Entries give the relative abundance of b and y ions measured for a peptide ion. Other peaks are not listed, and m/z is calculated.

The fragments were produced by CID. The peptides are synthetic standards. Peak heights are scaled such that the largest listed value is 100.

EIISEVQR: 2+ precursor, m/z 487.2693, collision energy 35
175.119	17	y1
243.134	13	b2
303.178	27	y2
356.218	7	b3
366.206	36	y6++
402.246	39	y3
443.250	2	b4
531.289	22	y4
572.293	2	b5
618.321	100	y5
671.361	2	b6
731.405	34	y6
799.420	3	b7

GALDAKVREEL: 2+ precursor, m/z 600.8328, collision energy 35
242.150	7	b3
261.145	34	y2
328.192	2	b7++
357.177	13	b4
387.229	1	y6++
390.187	9	y3
406.243	2	b8++
422.748	2	y7++
428.214	5	b5
470.764	100	b9++
480.261	6	y8++
535.285	73	b10++
536.803	7	y9++
546.288	6	y4
556.309	11	b6
645.357	5	y5
655.377	5	b7
773.452	5	y6
811.478	39	b8
844.489	9	y7
940.521	80	b9
959.516	28	y8
1069.564	4	b10
1072.600	1	y9

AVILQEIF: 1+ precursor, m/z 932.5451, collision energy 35
397.281	2	b4
525.340	4	b5
536.271	3	y4
649.356	4	y5
654.382	35	b6
762.440	3	y6
767.466	100	b7
861.508	2	y7

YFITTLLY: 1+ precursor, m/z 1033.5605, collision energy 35
311.139	1	b2
424.223	6	b3
509.297	6	y4
525.271	4	b4
610.345	4	y5
626.318	12	b5
723.429	3	y6
739.403	88	b6
852.487	100	b7

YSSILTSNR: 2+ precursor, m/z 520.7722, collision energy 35
251.103	21	b2
289.162	6	y2
338.135	3	b3
376.194	45	y3
395.725	6	y7++
451.219	18	b4
477.242	88	y4
564.303	24	b5
590.326	100	y5
665.350	9	b6
703.410	24	y6
790.442	67	y7
877.474	6	y8

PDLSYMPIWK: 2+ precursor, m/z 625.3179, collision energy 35
213.087	44	b2
326.171	29	b3
333.192	16	y2
413.203	20	b4
446.276	6	y3
462.736	3	y7++
519.278	12	y8++
543.329	69	y4
576.266	35	b5
674.369	57	y5
707.307	33	b6
804.360	3	b7
837.433	80	y6
917.444	19	b8
924.465	100	y7
1037.549	68	y8
1103.523	15	b9
1152.576	20	y9

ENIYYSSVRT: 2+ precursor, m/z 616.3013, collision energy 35
244.093	5	b2
276.167	5	y2
357.177	7	b3
375.235	3	y3
438.217	2	y7++
462.267	10	y4
494.759	6	y8++
520.240	6	b4
549.299	36	y5
556.772	100	b9++
683.304	3	b5
712.362	28	y6
770.336	2	b6
875.426	21	y7
956.436	2	b8
988.510	5	y8
1112.537	2	b9

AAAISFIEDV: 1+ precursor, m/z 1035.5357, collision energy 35
362.156	1	y3
414.235	3	b5
561.303	25	b6
622.308	7	y5
674.387	37	b7
709.340	10	y6
803.430	40	b8
822.424	9	y7
893.461	4	y8
918.457	100	b9
964.499	1	y9

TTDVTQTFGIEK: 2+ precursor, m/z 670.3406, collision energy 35
203.103	5	b2
276.155	10	y2
318.130	21	b3
389.239	22	y3
417.198	24	b4
446.261	26	y4
462.245	2	y8++
518.246	10	b5
569.293	7	y10++
593.329	24	y5
619.817	5	y11++
646.304	8	b6
694.377	32	y6
747.352	7	b7
822.436	34	y7
894.420	7	b8
923.483	100	y8
951.442	4	b9
1022.552	16	y9
1064.526	12	b10
1137.579	47	y10
1193.568	5	b11

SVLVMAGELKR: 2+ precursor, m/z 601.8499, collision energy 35
175.119	4	y1
187.108	11	b2
300.192	43	b3
303.214	3	y2
337.203	2	y6++
399.260	22	b4
402.723	6	y7++
416.298	16	y3
452.258	24	y8++
508.800	70	y9++
530.301	5	b5
545.341	7	y4
558.334	4	y10++
673.399	62	y6
787.402	4	b8
804.440	100	y7
900.486	4	b9
903.508	38	y8
1016.592	17	y9
1028.581	2	b10

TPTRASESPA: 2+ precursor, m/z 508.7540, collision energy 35
187.108	3	y2
199.108	25	b2
264.150	3	b5++
300.155	9	b3
359.180	2	y7++
372.188	5	b7++
403.182	1	y4
409.704	16	y8++
415.704	13	b8++
456.257	5	b4
458.230	100	y9++
464.230	2	b9++
490.214	22	y5
527.294	1	b5
717.353	54	y7
743.368	2	b7
818.400	55	y8
830.400	3	b8